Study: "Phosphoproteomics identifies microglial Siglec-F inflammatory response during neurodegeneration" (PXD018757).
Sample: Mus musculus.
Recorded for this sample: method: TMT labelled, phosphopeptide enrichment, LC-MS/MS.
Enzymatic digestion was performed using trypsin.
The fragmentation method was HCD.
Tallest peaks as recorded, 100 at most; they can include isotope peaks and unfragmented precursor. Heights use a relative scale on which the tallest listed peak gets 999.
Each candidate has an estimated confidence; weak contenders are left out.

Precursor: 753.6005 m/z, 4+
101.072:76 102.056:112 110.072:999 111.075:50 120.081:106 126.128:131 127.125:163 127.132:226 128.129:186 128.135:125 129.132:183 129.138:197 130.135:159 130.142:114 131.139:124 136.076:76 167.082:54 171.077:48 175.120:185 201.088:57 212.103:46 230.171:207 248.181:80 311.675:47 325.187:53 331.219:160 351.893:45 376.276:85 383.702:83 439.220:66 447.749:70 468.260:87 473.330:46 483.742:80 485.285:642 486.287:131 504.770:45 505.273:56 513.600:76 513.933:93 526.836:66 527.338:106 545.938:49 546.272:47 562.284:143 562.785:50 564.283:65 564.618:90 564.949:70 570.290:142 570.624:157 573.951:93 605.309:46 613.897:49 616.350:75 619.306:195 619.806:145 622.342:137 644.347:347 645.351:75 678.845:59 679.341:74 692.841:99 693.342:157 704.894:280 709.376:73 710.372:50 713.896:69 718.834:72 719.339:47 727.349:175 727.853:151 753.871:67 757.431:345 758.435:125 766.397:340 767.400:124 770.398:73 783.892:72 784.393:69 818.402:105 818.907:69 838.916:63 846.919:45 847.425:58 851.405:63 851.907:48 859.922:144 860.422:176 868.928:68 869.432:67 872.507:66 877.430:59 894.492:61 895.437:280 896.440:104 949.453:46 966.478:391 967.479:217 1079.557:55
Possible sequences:
- (+229.16)-TPSELHNDNFS(+79.97)LS(+79.97)TIAEGSHPNVR | tentative, 55%
- (+229.16)-TPSELHNDNFS(+79.97)LST(+79.97)IAEGSHPNVR | tentative, 40%
Too few site-determining ions to place the modification firmly.
Taxon: Mus musculus
Observed mass: 3010.373 Da
Labelled peaks (top candidate):
m/z 102.056: imm E
m/z 110.072: imm H
m/z 111.075: imm H M+1
m/z 120.081: imm F
m/z 126.128: tag reporter
m/z 127.125: tag reporter
m/z 127.132: tag reporter
m/z 128.129: tag reporter
m/z 128.135: tag reporter
m/z 129.132: tag reporter
m/z 129.138: tag reporter
m/z 130.135: tag reporter
m/z 130.142: tag reporter
m/z 131.139: tag reporter
m/z 175.120: y1
m/z 201.088: internal AE
m/z 212.103: internal PN
m/z 230.171: whole tag
m/z 311.675: y5^2+
m/z 331.219: b1
m/z 383.702: y7^2+
m/z 439.220: y8-H2O^2+
m/z 447.749: b6^2+
m/z 468.260: y4-NH3
m/z 483.742: y9^2+
m/z 485.285: y4
m/z 486.287: y4 M+1
m/z 504.770: b7^2+
m/z 505.273: b7^2+ M+1
m/z 562.284: b8^2+
m/z 562.785: b8^2+ M+1
m/z 616.350: a4
m/z 619.306: b9^2+
m/z 619.806: b9^2+ M+1
m/z 622.342: y5
m/z 644.347: b4
m/z 645.351: b4 M+1
m/z 692.841: b10^2+
m/z 693.342: b10^2+ M+1
m/z 709.376: y6
m/z 727.349: b11-H3PO4^2+
m/z 727.853: b11-H3PO4^2+ M+1
m/z 757.431: b5
m/z 758.435: b5 M+1
m/z 766.397: y7
m/z 767.400: y7 M+1
m/z 783.892: b12-H3PO4^2+
m/z 784.393: b12-H3PO4^2+ M+1
m/z 877.430: y8-H2O
m/z 894.492: b6
m/z 895.437: y8
m/z 896.440: y8 M+1
m/z 949.453: y9-NH3
m/z 966.478: y9
m/z 967.479: y9 M+1
m/z 1079.557: y10